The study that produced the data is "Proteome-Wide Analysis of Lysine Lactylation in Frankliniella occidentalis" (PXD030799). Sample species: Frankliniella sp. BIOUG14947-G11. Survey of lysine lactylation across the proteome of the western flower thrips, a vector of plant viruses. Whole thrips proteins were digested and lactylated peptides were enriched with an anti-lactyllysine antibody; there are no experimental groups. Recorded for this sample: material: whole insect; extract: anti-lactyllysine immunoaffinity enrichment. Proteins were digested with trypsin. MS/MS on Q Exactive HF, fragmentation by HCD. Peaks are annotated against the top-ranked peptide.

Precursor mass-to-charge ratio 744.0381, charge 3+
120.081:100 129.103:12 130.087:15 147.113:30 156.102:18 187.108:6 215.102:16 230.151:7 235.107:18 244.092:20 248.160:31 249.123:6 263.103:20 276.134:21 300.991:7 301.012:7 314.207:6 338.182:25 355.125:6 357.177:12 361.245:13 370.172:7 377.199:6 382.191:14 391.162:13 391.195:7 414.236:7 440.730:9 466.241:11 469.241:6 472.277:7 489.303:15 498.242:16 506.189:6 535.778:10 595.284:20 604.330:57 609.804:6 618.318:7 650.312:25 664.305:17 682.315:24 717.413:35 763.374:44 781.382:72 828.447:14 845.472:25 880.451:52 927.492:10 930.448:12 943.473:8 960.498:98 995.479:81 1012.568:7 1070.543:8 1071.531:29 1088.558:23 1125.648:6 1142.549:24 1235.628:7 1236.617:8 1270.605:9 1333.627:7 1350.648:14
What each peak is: y1 +K at 147.113 | y2 +T at 248.160 | y3 +L at 361.245 | y4 +Q at 489.303 | y5 +D at 604.330 | y6 +I at 717.413 | y7 +Q at 845.472 | y8 +D at 960.498 | y9 +Q at 1088.558 | y10 +F at 1235.628 | y10^2 at 618.318 | y11 +D at 1350.648 | b2 +K(lac)H at 338.182 | b3 +Q at 466.241 | b4 +E at 595.284 | b5 +S at 682.315 | b6 +V at 781.382 | b6^2 at 391.195 | b7 +V at 880.451 | b7^2 at 440.730 | b8 +D at 995.479 | b8^2 at 498.242 | b9 +F at 1142.549 | b10 +Q at 1270.605 | y1-H2O at 129.103 | y1-NH3 at 130.087 | y2-H2O at 230.151 | y4-NH3 at 472.277 | y7-NH3 at 828.447 | y7-H2O^2 at 414.236 | y8-NH3 at 943.473 | y9-H2O at 1070.543 | y9-NH3 at 1071.531 | y9-H2O^2 at 535.778 | y10-NH3^2 at 609.804 | y11-NH3 at 1333.627 | b5-H2O at 664.305 | b6-H2O at 763.374 | b6-H2O^2 at 382.191 | int. SV at 187.108 | int. VD at 215.102 | int. DF-CO at 235.107 | int. QD at 244.092 | int. DF at 263.103 | int. FQ at 276.134 | int. DQI at 357.177 | int. DFQ at 391.162 | int. DFQD at 506.189 | immonium F at 120.081
Peptide call: K(lac)HQESVVDFQDQIDQLTK (0.90)
Chemical formula: C96H152N26O35
Monoisotopic mass: 2229.0913 Da
Precursor error: +0.5 ppm
Matched intensity: 89%
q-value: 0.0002
Precursor neutral mass: 2229.092 Da